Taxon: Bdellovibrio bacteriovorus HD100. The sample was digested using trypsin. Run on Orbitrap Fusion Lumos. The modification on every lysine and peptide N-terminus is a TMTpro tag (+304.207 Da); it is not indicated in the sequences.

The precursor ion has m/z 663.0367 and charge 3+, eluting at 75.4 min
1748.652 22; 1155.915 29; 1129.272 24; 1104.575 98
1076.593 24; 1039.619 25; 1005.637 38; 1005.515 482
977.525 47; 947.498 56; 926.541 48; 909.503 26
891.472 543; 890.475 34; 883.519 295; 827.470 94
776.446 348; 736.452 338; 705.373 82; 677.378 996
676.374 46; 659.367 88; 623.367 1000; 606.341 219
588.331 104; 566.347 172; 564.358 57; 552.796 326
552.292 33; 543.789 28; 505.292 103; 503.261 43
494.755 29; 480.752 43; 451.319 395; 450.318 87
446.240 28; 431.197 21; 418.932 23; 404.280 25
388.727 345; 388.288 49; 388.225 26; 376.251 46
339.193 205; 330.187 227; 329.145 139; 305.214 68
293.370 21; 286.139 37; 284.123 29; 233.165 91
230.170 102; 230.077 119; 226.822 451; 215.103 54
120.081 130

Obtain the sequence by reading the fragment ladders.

With m/z 663.0367 and charge 3+, the precursor has a neutral mass of 1986.088 Da.

y series, read from the C-terminus, starting from water plus a proton (19.018):
y1 451.319: +432.301 = K(+304.21)
y2 566.347: +115.028 = D
y3 623.367: +57.020 = G
y4 736.452: +113.085 = L/I
y5 883.519: +147.067 = F
Step from the final y ion to the whole peptide (MH+): 1103.58 = an open gap

Starting from a proton (1.007), the b series reads from the N-terminus:
b1 376.251: +375.244 = A with the terminal +304.21
b2 505.292: +129.041 = E
b3 606.341: +101.049 = T
b4 677.378: +71.037 = A
b5 776.446: +99.068 = V
b6 891.472: +115.026 = D
b7 1005.515: +114.043 = N
b8 1104.575: +99.060 = V

Peptide matched to the spectrum: AETAVDNVFLGDK, computed mass 1986.092 Da. The ladders do not distinguish L from I.

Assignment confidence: 99%
What each peak is: imm. F 120.081; int VD 215.103; int DN 230.077; int AVD 286.139; intact tag 305.214; int VDN 329.145; b1 376.251; y1 451.319; b2 505.292; y2 566.347; b3-H2O 588.331; b3 606.341; y3 623.367; b4-H2O 659.367; b4 677.378; y4 736.452; b5 776.446; y5 883.519; b6 891.472; a7 977.525; b7 1005.515; a8 1076.593; b8 1104.575